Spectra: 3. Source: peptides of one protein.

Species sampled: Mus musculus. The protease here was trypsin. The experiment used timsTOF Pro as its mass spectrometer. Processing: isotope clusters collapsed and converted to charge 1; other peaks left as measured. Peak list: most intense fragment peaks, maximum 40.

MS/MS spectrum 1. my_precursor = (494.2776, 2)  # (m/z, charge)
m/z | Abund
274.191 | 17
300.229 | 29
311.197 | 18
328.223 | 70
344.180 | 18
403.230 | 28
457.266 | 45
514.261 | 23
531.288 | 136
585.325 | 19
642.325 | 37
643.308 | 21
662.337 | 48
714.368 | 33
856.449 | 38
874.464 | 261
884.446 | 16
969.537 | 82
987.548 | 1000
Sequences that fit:
1. LK(+86.04)EQEVR: very likely
Marked peaks:
- y2, 274.191
- a2, 300.229
- b2-NH3, 311.197
- b2, 328.223
- y3, 403.230
- b3, 457.266
- y4-NH3, 514.261
- y4, 531.288
- b4, 585.325
- y5-H2O, 642.325
- y5-NH3, 643.308
- b5, 714.368
- y6-H2O, 856.449
- y6, 874.464
- prec, 987.548

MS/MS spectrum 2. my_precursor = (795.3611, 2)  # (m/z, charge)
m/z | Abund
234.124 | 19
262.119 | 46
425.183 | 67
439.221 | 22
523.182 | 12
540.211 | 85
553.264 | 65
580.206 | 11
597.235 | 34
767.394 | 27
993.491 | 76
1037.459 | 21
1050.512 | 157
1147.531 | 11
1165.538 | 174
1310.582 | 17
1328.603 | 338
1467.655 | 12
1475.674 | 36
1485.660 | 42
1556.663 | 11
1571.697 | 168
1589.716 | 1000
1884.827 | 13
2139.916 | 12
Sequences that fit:
1. NFYDGPEK(+86.04)NYEK: very likely
Marked peaks:
- a2, 234.124
- b2, 262.119
- b3, 425.183
- y3, 439.221
- b4-NH3, 523.182
- b4, 540.211
- y4, 553.264
- b5-NH3, 580.206
- b5, 597.235
- y5, 767.394
- y7, 993.491
- b8, 1037.459
- y8, 1050.512
- y9-H2O, 1147.531
- y9, 1165.538
- y10-H2O, 1310.582
- y10, 1328.603
- y11, 1475.674
- prec, 1589.716

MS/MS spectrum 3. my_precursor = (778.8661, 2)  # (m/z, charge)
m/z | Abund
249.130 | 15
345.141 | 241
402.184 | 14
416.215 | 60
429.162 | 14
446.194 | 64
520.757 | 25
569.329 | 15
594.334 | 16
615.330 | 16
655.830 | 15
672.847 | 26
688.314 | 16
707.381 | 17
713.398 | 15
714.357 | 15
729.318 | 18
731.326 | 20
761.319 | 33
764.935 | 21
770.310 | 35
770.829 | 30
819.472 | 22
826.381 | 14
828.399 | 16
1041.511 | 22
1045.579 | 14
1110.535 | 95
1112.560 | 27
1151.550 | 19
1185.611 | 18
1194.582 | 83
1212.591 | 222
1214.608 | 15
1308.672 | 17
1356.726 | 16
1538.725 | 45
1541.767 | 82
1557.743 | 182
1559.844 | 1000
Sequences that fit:
1. EFIDHSPK(+86.04)ATPDN: very likely
Marked peaks:
- y3, 345.141
- y4-NH3, 429.162
- y4, 446.194
- b8 2+, 520.757
- y12 2+, 714.357
- b6, 729.318
- b7, 826.381
- y7, 828.399
- b10-H2O, 1194.582
- b10, 1212.591

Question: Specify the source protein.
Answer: NADH dehydrogenase [ubiquinone] 1 beta subcomplex subunit 5, mitochondrial (Ndufb5, Q9CQH3).

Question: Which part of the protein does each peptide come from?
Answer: NFYDGPEKNYEK (124-135), LKEQEVR (151-157), EFIDHSPKATPDN (177-189).

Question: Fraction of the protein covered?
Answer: 32/189 residues (17%).